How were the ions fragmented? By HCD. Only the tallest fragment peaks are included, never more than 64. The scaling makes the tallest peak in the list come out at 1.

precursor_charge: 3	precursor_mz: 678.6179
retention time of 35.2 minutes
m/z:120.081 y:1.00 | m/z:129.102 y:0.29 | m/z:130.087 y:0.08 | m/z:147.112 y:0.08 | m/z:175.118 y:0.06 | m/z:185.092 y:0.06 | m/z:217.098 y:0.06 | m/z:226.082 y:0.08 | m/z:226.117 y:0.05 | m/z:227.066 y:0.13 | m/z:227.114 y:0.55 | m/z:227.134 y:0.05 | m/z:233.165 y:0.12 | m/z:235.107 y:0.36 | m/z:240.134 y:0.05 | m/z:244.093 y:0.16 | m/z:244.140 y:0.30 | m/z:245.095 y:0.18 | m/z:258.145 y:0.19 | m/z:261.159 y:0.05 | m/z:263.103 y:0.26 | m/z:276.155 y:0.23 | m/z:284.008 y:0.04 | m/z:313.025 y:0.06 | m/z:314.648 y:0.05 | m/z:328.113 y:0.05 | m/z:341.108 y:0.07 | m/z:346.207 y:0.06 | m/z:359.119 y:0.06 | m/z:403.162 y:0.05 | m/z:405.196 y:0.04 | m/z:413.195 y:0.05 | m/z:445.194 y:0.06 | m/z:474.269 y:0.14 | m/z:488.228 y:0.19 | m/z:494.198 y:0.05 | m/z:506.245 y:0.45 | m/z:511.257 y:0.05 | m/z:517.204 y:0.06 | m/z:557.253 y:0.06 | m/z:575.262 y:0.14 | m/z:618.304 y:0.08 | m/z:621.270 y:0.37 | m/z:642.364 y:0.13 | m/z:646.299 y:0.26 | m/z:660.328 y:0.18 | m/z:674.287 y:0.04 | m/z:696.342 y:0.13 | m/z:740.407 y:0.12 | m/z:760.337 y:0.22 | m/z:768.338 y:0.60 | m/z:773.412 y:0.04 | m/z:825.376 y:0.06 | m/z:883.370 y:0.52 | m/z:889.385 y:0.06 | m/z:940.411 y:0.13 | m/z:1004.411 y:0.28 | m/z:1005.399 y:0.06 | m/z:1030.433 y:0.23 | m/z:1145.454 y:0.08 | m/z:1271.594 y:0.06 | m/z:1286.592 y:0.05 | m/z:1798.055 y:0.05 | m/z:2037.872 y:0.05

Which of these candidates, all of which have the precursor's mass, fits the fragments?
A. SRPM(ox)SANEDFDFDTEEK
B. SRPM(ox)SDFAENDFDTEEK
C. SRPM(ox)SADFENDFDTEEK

Choice A, SRPM(ox)SANEDFDFDTEEK.

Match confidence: 99%
Peaks accounted for:
| m/z | ion |
|---|---|
| 147.11 | y1 |
| 276.16 | y2 |
| 405.20 | y3 |
| 506.25 | y4 |
| 621.27 | y5 |
| 768.34 | y6 |
| 883.37 | y7 |
| 1030.43 | y8 |
| 1145.45 | y9 |
| 244.14 | b2 |
| 488.23 | b4 |
| 575.26 | b5 |
| 646.30 | b6 |
| 760.34 | b7 |
| 889.39 | b8 |
| 445.19 | b8^2+ |
| 1004.41 | b9 |
| 129.10 | y1-18 |
| 130.09 | y1-17 |
| 258.15 | y2-18 |
| 227.11 | b2-17 |
| 557.25 | b5-18 |
| 314.65 | b6-18^2+ |
| 696.34 | b7-64 |
| 940.41 | b9-64 |
| 494.20 | b9-17^2+ |
| 618.30 | a6 |
| 226.08 | int(NE-18) |
| 235.11 | int(DF-28) |
| 244.09 | int(NE) |
| 245.10 | int(PM(ox)) |
| 263.10 | int(DF) |
| 341.11 | int(NED-18) |
| 359.12 | int(NED) |
| 403.16 | int(PM(ox)SA) |
| 517.20 | int(PM(ox)SAN) |
| 120.08 | imm(F) |